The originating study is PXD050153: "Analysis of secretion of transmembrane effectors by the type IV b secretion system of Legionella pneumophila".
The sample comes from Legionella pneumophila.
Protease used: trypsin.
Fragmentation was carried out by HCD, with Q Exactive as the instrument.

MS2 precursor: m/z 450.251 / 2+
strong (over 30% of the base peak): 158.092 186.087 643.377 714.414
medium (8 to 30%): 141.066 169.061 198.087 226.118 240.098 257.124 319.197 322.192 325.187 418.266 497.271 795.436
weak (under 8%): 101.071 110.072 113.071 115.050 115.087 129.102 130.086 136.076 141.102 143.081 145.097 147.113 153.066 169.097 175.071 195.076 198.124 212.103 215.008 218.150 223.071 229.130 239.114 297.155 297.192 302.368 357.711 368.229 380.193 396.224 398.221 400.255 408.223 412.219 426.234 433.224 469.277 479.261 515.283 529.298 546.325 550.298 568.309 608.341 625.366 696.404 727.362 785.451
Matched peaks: 147.113: y1 | 218.150: y2 | 319.197: y3 | 418.266: y4 | 546.325: y5 | 643.377: y6 | 322.192: y6++ | 714.414: y7 | 357.711: y7++ | 785.451: y8 | 186.087: b2 | 257.124: b3 | 129.102: y1-H2O | 130.086: y1-NH3 | 400.255: y4-H2O | 529.298: y5-NH3 | 625.366: y6-H2O | 696.404: y7-H2O | 169.061: b2-NH3 | 239.114: b3-H2O | 240.098: b3-NH3 | 158.092: a2 | 229.130: a3 | 115.087: internal-AA-CO | 141.102: internal-AP-CO | 143.081: internal-AA | 169.097: internal-AP | 198.124: internal-PQ-CO | 226.118: internal-PQ | 297.155: internal-APQ | 325.187: internal-PQV | 396.224: internal-APQV | 426.234: internal-PQVT | 497.271: internal-PQVTA | 101.071: immonium Q
ID: NAAPQVTAK (very high)
Formula: C38H66N12O13; Calculated monoisotopic mass: 898.4872 Da; Share of listed intensity explained: 81%; Cleavages seen: 8 of 8; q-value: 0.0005; Protein match: Protein HflK (hflK, A0A378K252); Location: 293-301; Organism: Legionella pneumophila; Neutral mass: 898.487 Da; Peptide ends: one end was not made by the enzyme